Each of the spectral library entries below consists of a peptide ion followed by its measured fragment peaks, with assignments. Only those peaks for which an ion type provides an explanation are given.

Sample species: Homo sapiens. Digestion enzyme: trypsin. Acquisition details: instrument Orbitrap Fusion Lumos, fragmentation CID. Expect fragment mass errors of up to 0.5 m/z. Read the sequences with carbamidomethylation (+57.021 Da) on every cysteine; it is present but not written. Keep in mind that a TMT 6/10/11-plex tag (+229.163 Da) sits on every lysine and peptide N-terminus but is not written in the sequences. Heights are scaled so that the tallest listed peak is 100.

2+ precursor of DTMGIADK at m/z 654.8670
345.28	18	b1
376.34	92	y1
446.31	13	b2
491.38	14	y2
549.36	8	a3
562.42	22	y3
577.37	18	b3
634.29	16	b4
646.00	48	p-H2O(2+)
732.48	24	y5
747.50	25	b5
818.47	14	b6
863.57	17	y6
933.61	100	b7
964.65	25	y7
Certainty: confident, 99%

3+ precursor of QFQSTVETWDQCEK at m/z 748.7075
376.31	60	y1
377.27	10	y1 M+1
397.46	9	y4(2+)
505.37	54	y2 or b2
525.55	16	b7(2+)
567.07	26	b8-H2O(2+)
576.06	35	b8(2+)
598.56	27	y7(2+)
633.54	15	b3
653.91	7	y8-H2O(2+)
660.18	100	b9-H2O(2+)
665.41	50	y3
666.37	22	y3 M+1
669.19	16	b9(2+)
717.39	28	b10-H2O(2+)
790.69	6	b11(2+)
793.47	18	y4
794.49	11	y4 M+1
821.44	14	b5
822.41	7	b5 M+1
870.41	14	b12(2+) or y12(2+)
891.42	13	y5-NH3
892.33	7	y5-NH3 M+1
908.51	57	y5
909.53	43	y5 M+1
920.64	27	b6
1049.61	27	b7
1094.56	10	y6
1132.66	13	b8-H2O
1133.62	13	b8-NH3
1150.67	22	b8
1336.76	7	b9
Certainty: confident, 99%

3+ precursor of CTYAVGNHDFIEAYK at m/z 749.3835
376.39	14	y1
539.43	36	y2
566.92	14	b8(2+)
610.51	42	y3
624.48	100	b9(2+)
626.49	8	y8(2+) or a3
654.41	4	b3
697.99	89	b10(2+)
712.06	4	y10(2+)
721.54	7	y4-H2O
725.49	11	b4
739.54	52	y4
740.48	11	y4 M+1
754.44	7	b11(2+)
819.05	54	b12(2+)
824.51	19	b5
852.63	36	y5
853.64	4	y5 M+1
854.57	41	b13(2+)
881.56	6	b6
936.12	10	b14(2+)
995.62	20	b7
999.66	32	y6
1000.71	4	y6 M+1
1114.70	19	y7
Certainty: confident, 99%